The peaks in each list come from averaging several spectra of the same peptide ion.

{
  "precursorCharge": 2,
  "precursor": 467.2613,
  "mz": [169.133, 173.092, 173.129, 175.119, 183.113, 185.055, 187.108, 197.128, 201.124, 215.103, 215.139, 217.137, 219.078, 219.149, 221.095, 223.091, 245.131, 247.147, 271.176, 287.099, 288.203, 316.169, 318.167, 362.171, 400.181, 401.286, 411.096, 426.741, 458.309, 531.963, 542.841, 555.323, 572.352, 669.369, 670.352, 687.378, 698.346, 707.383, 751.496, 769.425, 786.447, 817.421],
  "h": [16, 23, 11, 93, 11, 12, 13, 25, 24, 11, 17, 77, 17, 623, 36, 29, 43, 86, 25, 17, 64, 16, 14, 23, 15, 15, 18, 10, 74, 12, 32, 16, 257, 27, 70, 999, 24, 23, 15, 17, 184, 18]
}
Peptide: FVDNGLLR [99%]
Intensity explained: 83%
Bond coverage: 7 of 7
Organism: Escherichia coli
Matched peaks: y6 687.378; a2 219.149; y5 572.352; y7 786.447; y1 175.119; b2 247.147; y4 458.309; y6-NH3 670.352; y2 288.203; y6-H2O 669.369; y2-NH3 271.176; b3 362.171; y7-NH3 769.425; internal-DNG 287.099; y5-NH3 555.323; internal-DNGL 400.181; y3 401.286; internal-VD-CO 187.108; internal-VD 215.103

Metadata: The sample material stems from Escherichia coli. MS/MS fragmentation: HCD.